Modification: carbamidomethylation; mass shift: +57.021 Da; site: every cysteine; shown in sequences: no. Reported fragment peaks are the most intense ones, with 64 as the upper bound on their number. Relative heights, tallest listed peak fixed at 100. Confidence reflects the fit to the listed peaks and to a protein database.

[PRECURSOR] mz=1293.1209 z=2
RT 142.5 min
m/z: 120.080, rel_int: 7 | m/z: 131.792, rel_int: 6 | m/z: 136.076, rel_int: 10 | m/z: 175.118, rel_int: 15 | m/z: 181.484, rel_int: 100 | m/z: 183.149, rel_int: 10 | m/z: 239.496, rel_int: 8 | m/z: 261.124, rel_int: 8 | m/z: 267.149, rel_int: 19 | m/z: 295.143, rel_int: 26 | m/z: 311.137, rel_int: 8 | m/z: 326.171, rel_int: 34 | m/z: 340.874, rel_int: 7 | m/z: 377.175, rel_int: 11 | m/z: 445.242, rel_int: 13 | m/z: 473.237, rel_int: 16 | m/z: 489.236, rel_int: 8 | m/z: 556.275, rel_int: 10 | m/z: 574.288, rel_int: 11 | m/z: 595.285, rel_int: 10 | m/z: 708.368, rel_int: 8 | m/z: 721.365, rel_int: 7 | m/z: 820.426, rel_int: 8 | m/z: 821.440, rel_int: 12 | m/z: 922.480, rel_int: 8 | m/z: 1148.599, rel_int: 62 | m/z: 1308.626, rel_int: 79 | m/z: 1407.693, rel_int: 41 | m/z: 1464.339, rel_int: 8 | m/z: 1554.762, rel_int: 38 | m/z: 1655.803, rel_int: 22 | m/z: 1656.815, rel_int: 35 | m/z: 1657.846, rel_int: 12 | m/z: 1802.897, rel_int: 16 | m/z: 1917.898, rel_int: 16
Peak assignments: {"y1 +R": 175.118, "y3 +SD": 377.175, "y5 +AF": 595.285, "y6 +I": 708.368, "y7 +I": 821.440, "y10 +PTE": 1148.599, "y11 +C": 1308.626, "y12 +V": 1407.693, "y13 +F": 1554.762, "y14 +T": 1655.803, "y15 +F": 1802.897, "y16 +D": 1917.898, "b2 +FF": 295.143, "a2": 267.149, "internal-YP": 261.124, "internal-FY": 311.137, "internal-PLD": 326.171, "internal-PLDF": 473.237, "internal-YPLD": 489.236, "internal-PLDFT": 574.288, "imm(F)": 120.080, "imm(Y)": 136.076, "y14 M+1": 1656.815}
Possible peptides: {"FFYPLDFTFVCPTEIIAFSDR": "99%"}
Modifications: only the fixed ones
Molecular formula: C125H173N25O33S
Monoisotopic mass: 2584.2348 Da
Error: -2.9 ppm
Share of listed intensity explained: 72%
Bond coverage: 13 of 20
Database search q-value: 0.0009
From protein: Peroxiredoxin-1 (PRDX1, Q06830)
Position in protein: 42-62

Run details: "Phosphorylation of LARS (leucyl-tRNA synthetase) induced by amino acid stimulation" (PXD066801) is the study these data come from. The specimen is from Homo sapiens. The sample: strain: HEK293T; material: cells; genotype: overexpression of FLAG-tagged LARS; extract: anti-FLAG affinity purification, in-gel digest of LARS band. The peptides result from digestion with trypsin. Measured on Orbitrap Eclipse.